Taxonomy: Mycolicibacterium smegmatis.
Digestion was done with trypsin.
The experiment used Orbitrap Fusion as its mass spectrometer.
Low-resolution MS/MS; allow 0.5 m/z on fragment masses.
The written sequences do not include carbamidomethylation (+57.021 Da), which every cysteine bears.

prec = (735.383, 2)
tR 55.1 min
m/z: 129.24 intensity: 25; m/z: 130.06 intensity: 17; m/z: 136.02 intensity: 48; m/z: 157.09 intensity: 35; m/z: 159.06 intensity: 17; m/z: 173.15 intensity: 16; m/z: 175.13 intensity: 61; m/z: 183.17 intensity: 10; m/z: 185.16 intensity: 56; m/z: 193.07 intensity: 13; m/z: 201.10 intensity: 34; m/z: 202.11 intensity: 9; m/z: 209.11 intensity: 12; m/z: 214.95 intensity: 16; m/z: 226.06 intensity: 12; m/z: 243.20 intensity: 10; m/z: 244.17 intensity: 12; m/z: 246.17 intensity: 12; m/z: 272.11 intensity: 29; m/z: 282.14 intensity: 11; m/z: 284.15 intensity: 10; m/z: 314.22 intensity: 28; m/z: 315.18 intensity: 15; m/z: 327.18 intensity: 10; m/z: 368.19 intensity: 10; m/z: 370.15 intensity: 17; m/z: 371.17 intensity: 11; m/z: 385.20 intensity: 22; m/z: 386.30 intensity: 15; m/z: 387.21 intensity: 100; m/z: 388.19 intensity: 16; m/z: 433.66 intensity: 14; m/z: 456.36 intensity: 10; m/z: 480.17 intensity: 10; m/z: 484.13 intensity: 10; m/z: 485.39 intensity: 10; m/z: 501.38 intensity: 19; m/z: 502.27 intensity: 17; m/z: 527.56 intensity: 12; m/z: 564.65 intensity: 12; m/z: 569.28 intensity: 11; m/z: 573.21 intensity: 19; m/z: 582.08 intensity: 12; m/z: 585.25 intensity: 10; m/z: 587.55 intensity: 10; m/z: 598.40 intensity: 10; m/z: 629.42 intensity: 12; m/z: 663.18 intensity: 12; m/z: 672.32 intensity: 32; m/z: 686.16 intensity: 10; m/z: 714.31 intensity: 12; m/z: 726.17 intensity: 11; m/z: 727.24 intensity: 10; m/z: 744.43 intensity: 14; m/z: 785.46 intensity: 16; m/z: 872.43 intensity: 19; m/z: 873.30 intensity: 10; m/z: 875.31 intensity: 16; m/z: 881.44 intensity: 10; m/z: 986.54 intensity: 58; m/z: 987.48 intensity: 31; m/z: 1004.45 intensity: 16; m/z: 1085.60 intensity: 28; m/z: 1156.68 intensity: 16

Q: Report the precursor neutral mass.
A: Result 1468.751 Da; calc: (m/z − 1.00728) × 2.

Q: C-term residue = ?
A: Arginine [R].

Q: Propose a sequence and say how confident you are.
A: LAEAVNSLVADPDR
Confidence in the match: 99%

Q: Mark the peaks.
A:
ion	m/z
y1	175.13
y3	387.21
y4	502.27
y5	573.21
y6	672.32
y7	785.46
y8	872.43
y9	986.54
y10	1085.60
y11	1156.68
b2	185.16
b3	314.22
b4	385.20
b6	598.40
y2-H2O	272.11
y3-NH3	370.15
a5	456.36
a2 or y1-H2O	157.09
y3 isotope	388.19
y8 isotope	873.30
y9 isotope	987.48

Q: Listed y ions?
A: y1, y3, y4, y5, y6, y7, y8, y9, y10 and y11.